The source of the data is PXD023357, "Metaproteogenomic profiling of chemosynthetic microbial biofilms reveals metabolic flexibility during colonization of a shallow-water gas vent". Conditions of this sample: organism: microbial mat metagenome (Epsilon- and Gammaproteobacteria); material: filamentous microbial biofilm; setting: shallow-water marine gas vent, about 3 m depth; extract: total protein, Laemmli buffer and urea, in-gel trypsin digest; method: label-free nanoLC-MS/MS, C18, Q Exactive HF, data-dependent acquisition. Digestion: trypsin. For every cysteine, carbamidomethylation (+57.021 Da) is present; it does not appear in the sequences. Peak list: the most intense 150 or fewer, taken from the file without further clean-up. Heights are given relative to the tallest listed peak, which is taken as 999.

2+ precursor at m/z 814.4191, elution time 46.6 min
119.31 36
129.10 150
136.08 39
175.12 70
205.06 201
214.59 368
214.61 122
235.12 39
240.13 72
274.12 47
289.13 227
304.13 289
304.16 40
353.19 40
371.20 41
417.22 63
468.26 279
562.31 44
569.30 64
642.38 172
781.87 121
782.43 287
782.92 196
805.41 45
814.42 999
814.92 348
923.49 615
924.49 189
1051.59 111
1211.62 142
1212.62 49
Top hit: GM[Oxidation]VLCKPGSITPHSK
Estimated confidence: 99%
Alternatives: none
Modifications: oxidation on M2
Calculated monoisotopic mass: 1626.8222 Da
Matched intensity: 73%
Peak assignments: precursor++ = 814.42, y9 = 923.49, precursor++ isotope = 814.92, b3 = 304.13, y4 = 468.26, internal CK = 289.13, b2 = 205.06, y9 isotope = 924.49, y1-H2O = 129.10, y11 = 1211.62, y10 = 1051.59, b3-CH4SO = 240.13, y5 = 569.30, b4 = 417.22, y11 isotope = 1212.62, internal LC = 274.12, precursor-H2O++ = 805.41, y3 = 371.20, y3-H2O = 353.19, internal PH = 235.12